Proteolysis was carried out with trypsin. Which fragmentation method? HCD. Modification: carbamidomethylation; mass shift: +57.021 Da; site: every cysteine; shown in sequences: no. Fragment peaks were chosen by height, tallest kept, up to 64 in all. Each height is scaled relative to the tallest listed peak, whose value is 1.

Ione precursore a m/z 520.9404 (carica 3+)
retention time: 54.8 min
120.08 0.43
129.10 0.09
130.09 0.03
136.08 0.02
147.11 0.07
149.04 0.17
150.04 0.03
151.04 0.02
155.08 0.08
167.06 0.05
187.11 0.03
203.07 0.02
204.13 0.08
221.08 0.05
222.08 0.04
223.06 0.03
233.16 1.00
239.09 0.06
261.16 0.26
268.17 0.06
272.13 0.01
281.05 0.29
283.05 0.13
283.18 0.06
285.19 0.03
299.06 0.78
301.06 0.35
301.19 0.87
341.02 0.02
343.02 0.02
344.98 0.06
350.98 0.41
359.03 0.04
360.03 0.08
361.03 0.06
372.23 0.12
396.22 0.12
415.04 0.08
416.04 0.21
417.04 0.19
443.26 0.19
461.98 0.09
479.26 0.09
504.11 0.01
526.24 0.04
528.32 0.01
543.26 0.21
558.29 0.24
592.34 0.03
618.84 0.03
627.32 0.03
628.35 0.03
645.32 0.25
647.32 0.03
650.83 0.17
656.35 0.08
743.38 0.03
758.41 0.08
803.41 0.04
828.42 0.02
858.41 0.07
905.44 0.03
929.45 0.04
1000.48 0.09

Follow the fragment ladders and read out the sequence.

Precursor m/z 520.9404 at 3+ works out to 1559.799 Da neutral mass.

y ions, from the C-terminus, starting at water plus a proton (19.018):
y1 147.11: +128.09 = K
y2 204.13: +57.02 = G
y3 301.19: +97.06 = P
y4 372.23: +71.04 = A
y5 443.26: +71.03 = A
y6 558.29: +115.03 = D
y7 645.32: +87.03 = S
y8 758.41: +113.09 = L/I
y9 905.44: +147.03 = M(+15.99)
Delta mass, final y ion to intact peptide (MH+): 655.37 = a gap of unknown composition

Stepping through the b ions from the N-terminus, beginning from a proton (1.007):
b2 261.16: +260.15 = possibly F + L/I
b ion 528.32: +267.16 = a gap of unknown composition
b ion 803.41: +275.09 = possibly M(+15.99) + Q

b 528.32 plus y 905.44 differs from the neutral mass plus two protons by 128.05 = Q

Result: [gap 260.15][gap 267.16]QM[Oxidation]LSDAAPGK, incomplete where a mass is shown. Leu and Ile weigh the same, so both are written L.

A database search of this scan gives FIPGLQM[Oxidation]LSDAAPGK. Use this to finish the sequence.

Gap 260.15 -> FI (260.152)
Gap 267.16 -> PGL (267.158)
Calculated mass 1559.802 Da; observed 1559.799 Da.

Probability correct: 0.99
Annotation: 120.08 Imm-F | 129.10 y1-H2O+ | 130.09 y1-NH3+ | 147.11 y1+ | 155.08 PG internal | 187.11 y2-NH3+ | 203.07 SD internal | 204.13 y2+ | 233.16 a2+ | 261.16 b2+ | 268.17 IPG internal | 283.18 y3-H2O+ | 301.19 y3+ | 372.23 y4+ | 396.22 PGLQ internal | 443.26 y5+ | 528.32 b5+ | 543.26 PGLQM[Oxidation] internal | 558.29 y6+ | 618.84 y13-CH4SO++ | 645.32 y7+ | 650.83 y13++ | 656.35 PGLQM[Oxidation]L internal | 758.41 y8+ | 803.41 b7+ | 905.44 y9+